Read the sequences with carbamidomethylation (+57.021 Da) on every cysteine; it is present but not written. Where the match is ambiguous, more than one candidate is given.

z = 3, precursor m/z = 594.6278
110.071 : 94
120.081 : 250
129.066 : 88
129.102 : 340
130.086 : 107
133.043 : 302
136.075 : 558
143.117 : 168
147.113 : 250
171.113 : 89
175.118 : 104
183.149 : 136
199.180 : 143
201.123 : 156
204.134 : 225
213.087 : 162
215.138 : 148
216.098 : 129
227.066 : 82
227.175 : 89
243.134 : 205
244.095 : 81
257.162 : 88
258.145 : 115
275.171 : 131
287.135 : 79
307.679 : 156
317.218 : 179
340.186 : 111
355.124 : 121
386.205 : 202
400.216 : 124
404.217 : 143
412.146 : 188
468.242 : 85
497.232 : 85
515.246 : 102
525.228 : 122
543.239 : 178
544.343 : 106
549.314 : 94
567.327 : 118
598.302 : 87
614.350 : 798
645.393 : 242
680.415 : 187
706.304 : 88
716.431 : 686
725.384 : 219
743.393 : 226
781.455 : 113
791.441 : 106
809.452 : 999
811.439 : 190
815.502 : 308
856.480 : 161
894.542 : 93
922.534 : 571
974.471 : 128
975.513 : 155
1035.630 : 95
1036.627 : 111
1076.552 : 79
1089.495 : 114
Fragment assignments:
* 147.113 = y1
* 204.134 = y2
* 317.218 = y3
* 544.343 = y5
* 645.393 = y6
* 716.431 = y7
* 815.502 = y8
* 543.239 = b5
* 706.304 = b6
* 129.102 = y1-H2O
* 130.086 = y1-NH3
* 227.066 = b2-H2O
* 355.124 = b3-H2O
* 412.146 = b4-H2O
* 525.228 = b5-H2O
* 515.246 = a5
* 287.135 = ATN internal
* 386.205 = VATN internal
* 400.216 = ATNI internal
* 133.043 = C(cam) immonium
* 136.075 = Y immonium
ID: EDQGIYTCVATNILGK (prob. 0.99)
Calculated monoisotopic mass: 1780.8666 Da
Backbone bonds with an ion: 9 of 15
Neutral mass: 1780.862 Da
Stretches of unproven order: E1-I5, T7-C8, N12-I13
Apparently also in the isolation window: EIRPALELLEPIEQK (3+), giving b2 243.134, y2 275.171, y3 404.217, b5 567.327, y5 614.350, y6 743.393, b7 809.452, y7 856.480, b8 922.534

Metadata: Species listed for the study: Homo sapiens and Mus musculus. The protease here was trypsin. Acquired with HCD fragmentation.